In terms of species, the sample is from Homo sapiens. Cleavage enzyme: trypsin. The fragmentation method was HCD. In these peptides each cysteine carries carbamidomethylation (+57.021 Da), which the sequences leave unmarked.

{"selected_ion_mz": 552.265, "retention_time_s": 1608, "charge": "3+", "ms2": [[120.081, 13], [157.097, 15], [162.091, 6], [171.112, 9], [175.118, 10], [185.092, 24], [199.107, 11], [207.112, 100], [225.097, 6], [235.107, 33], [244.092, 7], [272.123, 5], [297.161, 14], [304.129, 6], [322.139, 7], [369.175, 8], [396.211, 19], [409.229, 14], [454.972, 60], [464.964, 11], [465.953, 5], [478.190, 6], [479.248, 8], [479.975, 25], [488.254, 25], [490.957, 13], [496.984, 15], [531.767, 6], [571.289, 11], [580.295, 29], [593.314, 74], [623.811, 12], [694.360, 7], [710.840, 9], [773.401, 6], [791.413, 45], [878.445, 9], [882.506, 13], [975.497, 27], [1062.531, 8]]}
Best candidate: SFSSSPSPSPTPSPHR (99%)
PTMs: none; Monoisotopic mass: 1653.7747 Da; Matched intensity: 78%; Bonds covered: 12 of 15; Protein match: Zinc finger CCCH domain-containing protein 18 (ZC3H18, Q86VM9); Protein positions: 601-616
Fragment annotation: 120.081 imm F, 157.097 SP-CO internal, 171.112 PT-CO internal, 175.118 y(1), 185.092 SP internal, 199.107 PT internal, 207.112 a(2), 235.107 b(2), 272.123 SSP internal, 297.161 y(5)^2+, 304.129 b(3)-H2O, 322.139 b(3), 369.175 SPSP internal, 396.211 y(7)^2+, 409.229 y(3), 478.190 b(5)-H2O, 479.248 y(9)-H2O^2+, 488.254 y(9)^2+, 531.767 y(10)^2+, 571.289 y(11)-H2O^2+, 580.295 y(11)^2+, 593.314 y(5), 623.811 y(12)^2+, 694.360 y(6), 710.840 y(14)^2+, 773.401 y(7)-H2O, 791.413 y(7), 878.445 y(8), 975.497 y(9), 1062.531 y(10)